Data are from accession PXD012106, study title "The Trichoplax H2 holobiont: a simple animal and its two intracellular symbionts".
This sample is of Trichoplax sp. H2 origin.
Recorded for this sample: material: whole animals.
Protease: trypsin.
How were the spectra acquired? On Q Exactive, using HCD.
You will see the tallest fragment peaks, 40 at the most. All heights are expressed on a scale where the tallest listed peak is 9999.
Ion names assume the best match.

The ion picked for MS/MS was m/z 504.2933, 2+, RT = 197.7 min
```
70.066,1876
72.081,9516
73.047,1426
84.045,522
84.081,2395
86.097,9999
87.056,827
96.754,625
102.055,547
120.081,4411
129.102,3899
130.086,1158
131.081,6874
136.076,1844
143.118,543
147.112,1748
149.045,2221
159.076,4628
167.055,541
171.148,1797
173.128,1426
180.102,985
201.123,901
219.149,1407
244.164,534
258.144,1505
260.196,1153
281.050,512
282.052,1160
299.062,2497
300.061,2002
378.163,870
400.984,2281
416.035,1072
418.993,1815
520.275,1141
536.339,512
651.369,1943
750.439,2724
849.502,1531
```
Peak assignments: y1 +K = 147.112; y2 +L = 260.196; y4 +YI = 536.339; y5 +D = 651.369; y6 +V = 750.439; y7 +V = 849.502; b2 +SA = 159.076; b3 +V = 258.144; y1-H2O = 129.102; y1-NH3 = 130.086; a2 = 131.081; internal VDY = 378.163; Imm-V = 72.081; Imm-K-NH3 = 84.081; Imm-L/I = 86.097; Imm-Y = 136.076
Likeliest peptide: SAVVDYILK (confident, 99%)
Modified residues: none
Chemical formula: C47H78N10O14
Theoretical neutral mass: 1006.5699 Da
Protein match: Anoctamin (TRIADDRAFT_54261, B3RRJ5)
Residues whose order the peaks leave open: S1-A2, Y6-I7